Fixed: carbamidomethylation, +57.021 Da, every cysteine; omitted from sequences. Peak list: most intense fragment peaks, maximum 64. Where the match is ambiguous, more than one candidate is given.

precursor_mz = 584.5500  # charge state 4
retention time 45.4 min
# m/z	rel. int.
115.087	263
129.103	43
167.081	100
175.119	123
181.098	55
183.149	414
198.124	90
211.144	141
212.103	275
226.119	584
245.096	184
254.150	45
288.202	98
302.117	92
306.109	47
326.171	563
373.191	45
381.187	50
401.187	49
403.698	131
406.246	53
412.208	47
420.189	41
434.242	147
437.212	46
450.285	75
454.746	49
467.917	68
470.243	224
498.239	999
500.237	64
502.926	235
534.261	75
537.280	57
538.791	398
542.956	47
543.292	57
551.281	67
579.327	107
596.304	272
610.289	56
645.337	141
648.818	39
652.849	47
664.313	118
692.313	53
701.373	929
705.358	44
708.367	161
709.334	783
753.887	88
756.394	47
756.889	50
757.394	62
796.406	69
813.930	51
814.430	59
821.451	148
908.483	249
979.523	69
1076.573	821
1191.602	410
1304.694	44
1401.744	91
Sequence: PM(+15.99)GPVPNPQPIDPASLEEFKR
Confidence: very strong
Other possibilities: none found
Mods: oxidation on M2 | Calculated monoisotopic mass: 2334.1678 Da | Precursor error: +1.3 ppm | Observed mass: 2334.171 Da
Interpreted peaks: 175.119 -> y1+, 181.098 -> b2-CH4SO+, 183.149 -> internal PI-CO, 198.124 -> internal PQ-CO, 211.144 -> internal PI, 212.103 -> internal PN, 226.119 -> internal PQ, 245.096 -> b2+, 254.150 -> internal GPV, 302.117 -> b3+, 326.171 -> internal PID, 401.187 -> internal M(+15.99)GPV, 434.242 -> b5-CH4SO+, 437.212 -> internal PNPQ, 450.285 -> y3+, 454.746 -> y7++, 467.917 -> y12+++, 470.243 -> a5+, 498.239 -> b5+, 534.261 -> internal EEFK, 538.791 -> y9++, 542.956 -> y14+++, 543.292 -> y14+++ isotope, 551.281 -> internal PQPID, 579.327 -> y4+, 596.304 -> y10++, 645.337 -> b7-CH4SO+, 652.849 -> y11++, 692.313 -> b7-NH3+, 701.373 -> y12++, 708.367 -> y5+, 709.334 -> b7+, 756.394 -> y13-H2O++, 756.889 -> y13-NH3++, 757.394 -> y13-NH3++ isotope, 813.930 -> y14++, 814.430 -> y14++ isotope, 821.451 -> y6+, 908.483 -> y7+, 979.523 -> y8+, 1076.573 -> y9+, 1191.602 -> y10+, 1304.694 -> y11+, 1401.744 -> y12+

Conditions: The sample analysed here came from Homo sapiens. The peptides come from proteins digested with trypsin. These are HCD spectra.